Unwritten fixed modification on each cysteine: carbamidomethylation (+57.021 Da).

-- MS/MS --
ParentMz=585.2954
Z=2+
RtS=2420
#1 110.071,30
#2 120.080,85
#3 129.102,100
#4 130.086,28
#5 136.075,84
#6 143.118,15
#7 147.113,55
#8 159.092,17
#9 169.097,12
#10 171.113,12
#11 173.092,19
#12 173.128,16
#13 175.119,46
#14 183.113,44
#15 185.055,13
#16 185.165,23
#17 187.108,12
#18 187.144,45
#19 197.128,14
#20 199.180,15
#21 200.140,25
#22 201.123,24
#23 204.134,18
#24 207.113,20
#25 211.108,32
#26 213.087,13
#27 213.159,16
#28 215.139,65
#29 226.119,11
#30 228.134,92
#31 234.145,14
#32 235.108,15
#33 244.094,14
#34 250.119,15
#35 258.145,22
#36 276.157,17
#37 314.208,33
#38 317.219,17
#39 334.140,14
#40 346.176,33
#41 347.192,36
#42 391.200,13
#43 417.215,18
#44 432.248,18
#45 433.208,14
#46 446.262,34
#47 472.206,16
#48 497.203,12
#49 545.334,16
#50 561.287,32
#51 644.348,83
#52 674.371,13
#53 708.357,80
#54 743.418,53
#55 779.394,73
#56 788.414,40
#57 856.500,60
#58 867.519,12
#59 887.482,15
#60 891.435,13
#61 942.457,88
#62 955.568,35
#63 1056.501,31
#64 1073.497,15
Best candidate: LNYAFDVAEK
Estimated confidence: 99%
Modifications: none
Formula: C54H80N12O17
Monoisotopic mass: 1168.5764 Da
Mass error: -0.2 ppm
Backbone bonds with an ion: 9 of 9
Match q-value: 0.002
Order taken from the database: none
Peak identities:
120.080 F immonium
129.102 y1-H2O
130.086 y1-NH3
136.075 Y immonium
143.118 int. VA-CO
147.113 y1
171.113 int. VA
200.140 a2
207.113 int. YA-CO
211.108 b2-NH3
228.134 b2
235.108 int. YA
258.145 y2-H2O
276.157 y2
334.140 int. AFD
347.192 y3
391.200 b3
433.208 int. AFDV
446.262 y4
497.203 int. YAFD
561.287 y5
708.357 y6
779.394 y7
942.457 y8
1056.501 y9

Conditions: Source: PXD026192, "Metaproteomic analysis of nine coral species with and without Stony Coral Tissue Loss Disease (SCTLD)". Recorded for this sample: organism: Meandrina meandrites; material: coral nubbin (tissue with skeleton). Protein cleavage by trypsin. Spectra from Orbitrap Fusion Lumos.